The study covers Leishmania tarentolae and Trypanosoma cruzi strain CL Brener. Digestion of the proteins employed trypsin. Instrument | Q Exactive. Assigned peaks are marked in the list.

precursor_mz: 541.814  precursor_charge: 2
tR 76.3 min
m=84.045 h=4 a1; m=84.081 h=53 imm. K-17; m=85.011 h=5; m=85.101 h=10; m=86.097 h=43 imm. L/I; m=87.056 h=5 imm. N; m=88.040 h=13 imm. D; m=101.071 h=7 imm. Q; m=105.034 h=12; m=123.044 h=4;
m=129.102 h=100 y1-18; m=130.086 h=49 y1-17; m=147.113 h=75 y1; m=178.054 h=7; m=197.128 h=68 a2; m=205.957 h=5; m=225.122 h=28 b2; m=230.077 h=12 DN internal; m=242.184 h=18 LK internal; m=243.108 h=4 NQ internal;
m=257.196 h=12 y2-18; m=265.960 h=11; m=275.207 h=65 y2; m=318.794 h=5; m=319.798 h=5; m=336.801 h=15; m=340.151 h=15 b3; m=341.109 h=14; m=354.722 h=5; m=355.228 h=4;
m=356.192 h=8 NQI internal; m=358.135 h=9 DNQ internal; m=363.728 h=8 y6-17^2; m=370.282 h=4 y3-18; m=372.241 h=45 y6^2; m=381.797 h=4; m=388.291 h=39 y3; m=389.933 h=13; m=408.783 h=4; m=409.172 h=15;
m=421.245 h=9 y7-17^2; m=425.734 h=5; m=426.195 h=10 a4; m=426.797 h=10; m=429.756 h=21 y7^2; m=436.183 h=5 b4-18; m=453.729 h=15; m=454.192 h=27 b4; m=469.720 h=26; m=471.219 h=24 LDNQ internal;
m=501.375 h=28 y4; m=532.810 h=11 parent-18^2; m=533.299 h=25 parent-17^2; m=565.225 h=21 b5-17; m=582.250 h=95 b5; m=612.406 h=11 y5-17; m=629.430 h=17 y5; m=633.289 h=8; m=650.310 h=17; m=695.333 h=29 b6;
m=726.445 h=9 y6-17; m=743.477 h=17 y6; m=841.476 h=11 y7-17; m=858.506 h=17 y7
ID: [-17.0265]-QLDNQILKK, 99%
Modifications: cyclisation to pyroglutamate on the N-terminus
Formula: C48H83N13O15
Monoisotopic mass: 1081.6132 Da
Explained intensity: 83%
Bonds covered: 7 of 8
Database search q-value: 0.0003
Precursor neutral mass: 1081.613 Da
Order taken from the database: Q1-L2